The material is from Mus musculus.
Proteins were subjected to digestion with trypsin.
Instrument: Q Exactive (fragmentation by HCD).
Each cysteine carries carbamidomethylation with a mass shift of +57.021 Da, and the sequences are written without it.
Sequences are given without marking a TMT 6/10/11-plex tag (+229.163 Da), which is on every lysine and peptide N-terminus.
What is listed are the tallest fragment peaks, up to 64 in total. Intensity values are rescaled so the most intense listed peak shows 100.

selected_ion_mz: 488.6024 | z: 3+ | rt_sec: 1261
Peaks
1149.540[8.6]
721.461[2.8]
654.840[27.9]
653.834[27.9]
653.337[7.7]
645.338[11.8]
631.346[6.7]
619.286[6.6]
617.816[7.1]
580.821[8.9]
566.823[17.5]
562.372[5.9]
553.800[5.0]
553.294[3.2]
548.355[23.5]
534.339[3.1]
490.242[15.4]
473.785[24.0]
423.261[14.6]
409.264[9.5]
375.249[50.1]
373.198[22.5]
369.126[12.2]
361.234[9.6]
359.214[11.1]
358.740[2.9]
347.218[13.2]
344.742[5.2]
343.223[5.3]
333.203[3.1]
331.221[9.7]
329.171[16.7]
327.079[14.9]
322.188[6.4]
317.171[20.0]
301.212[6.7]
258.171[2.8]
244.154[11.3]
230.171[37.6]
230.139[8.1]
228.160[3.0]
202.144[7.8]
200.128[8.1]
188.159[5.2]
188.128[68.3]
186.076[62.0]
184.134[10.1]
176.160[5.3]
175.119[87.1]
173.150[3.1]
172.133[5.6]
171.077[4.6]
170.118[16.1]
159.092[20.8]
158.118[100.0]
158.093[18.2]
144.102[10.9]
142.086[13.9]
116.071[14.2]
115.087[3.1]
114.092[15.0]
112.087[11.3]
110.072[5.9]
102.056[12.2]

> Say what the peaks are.
102.056: imm(E) | 112.087: imm(R-NH3) | 158.093: y1-NH3 | 159.092: imm(W) | 175.119: y1 | 230.171: intact tag | 331.221: a1 | 358.740: b2 2+ | 359.214: b1 | 423.261: b3 2+ | 490.242: y3 | 553.294: y6 2+ | 580.821: b5 2+ | 619.286: y4 | 645.338: b6 2+

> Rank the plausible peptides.
EKEEWER, 98%

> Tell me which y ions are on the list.
y1, y3, y4 and y6.

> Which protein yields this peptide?
Intersectin-2 (Itsn2, Q9Z0R6), residues 401 to 407 (shared; other genes: 1).

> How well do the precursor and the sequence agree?
+2.2 ppm, based on a calculated m/z of 488.6013.